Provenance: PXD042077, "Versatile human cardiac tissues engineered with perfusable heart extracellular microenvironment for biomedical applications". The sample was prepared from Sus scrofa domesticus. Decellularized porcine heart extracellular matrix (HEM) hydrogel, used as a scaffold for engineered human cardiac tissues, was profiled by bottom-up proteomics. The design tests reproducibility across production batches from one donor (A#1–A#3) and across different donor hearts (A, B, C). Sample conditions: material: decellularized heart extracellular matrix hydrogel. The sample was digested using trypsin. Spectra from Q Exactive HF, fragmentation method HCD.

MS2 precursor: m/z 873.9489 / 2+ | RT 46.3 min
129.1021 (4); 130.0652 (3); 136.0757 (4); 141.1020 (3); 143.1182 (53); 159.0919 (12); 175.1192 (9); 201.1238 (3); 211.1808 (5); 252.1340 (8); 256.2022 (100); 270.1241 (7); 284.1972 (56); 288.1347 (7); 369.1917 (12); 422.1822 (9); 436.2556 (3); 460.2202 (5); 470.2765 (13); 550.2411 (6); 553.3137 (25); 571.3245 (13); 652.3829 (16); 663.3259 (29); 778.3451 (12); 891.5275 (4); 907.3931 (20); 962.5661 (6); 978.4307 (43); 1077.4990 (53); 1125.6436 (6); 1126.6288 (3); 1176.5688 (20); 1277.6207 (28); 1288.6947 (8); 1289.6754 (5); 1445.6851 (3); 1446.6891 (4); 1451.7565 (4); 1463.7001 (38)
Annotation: a2 (256.2022); b2 (284.1972); a1 (143.1182); y9 (1077.4990); y8 (978.4307); y12 (1463.7001); y5 (663.3259); y11 (1277.6207); b4-H2O (553.3137); y10 (1176.5688); y7 (907.3931); b5-H2O (652.3829); b3 (470.2765); b4 (571.3245); y6 (778.3451); immonium W (159.0919); y1 (175.1192); y3 (422.1822); internal WT-H2O (270.1241); internal WT (288.1347); y4 (550.2411); y12-H2O M+1 (1446.6891); y12-H2O (1445.6851); internal TV (201.1238)
Peptide call: [+57.0215]-LLWTVVAEDIQSC[+57.0215]R 0.60
Neutral mass: 1745.883 Da